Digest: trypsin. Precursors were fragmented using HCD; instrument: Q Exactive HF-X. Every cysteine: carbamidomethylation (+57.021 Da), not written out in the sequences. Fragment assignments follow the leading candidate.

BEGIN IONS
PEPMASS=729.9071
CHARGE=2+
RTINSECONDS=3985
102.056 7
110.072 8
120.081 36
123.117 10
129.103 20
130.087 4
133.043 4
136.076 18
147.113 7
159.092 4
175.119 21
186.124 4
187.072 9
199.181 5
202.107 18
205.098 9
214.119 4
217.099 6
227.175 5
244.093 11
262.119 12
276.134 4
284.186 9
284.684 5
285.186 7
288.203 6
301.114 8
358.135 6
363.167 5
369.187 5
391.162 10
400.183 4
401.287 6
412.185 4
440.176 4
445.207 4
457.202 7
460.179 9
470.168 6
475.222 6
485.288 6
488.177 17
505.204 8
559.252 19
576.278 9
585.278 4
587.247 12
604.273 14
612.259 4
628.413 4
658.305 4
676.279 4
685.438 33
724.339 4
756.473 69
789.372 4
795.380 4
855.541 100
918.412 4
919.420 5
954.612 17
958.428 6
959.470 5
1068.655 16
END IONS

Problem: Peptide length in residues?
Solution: It contains 14 residues.

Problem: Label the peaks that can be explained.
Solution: 175.119 (y1 +R); 288.203 (y2 +I); 401.287 (y3 +I); 628.413 (y5 +NI); 685.438 (y6 +G); 756.473 (y7 +A); 855.541 (y8 +V); 954.612 (y9 +V); 1068.655 (y10 +N); 205.098 (b2 +FG); 262.119 (b3 +G); 391.162 (b4 +E); 505.204 (b5 +N); 604.273 (b6 +V); 488.177 (b5-NH3); 587.247 (b6-NH3); 363.167 (a4); 576.278 (a6); 186.124 (internal NV-CO); 187.072 (internal GE); 199.181 (internal II-CO); 214.119 (internal NV); 227.175 (internal II); 244.093 (internal EN); 301.114 (internal GEN); 358.135 (internal GGEN); 400.183 (internal GENV); 102.056 (immonium E); 120.081 (immonium F)

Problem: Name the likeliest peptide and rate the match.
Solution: FGGENVVAGNIIIR
Conf.: 99%
Alternatives: nothing close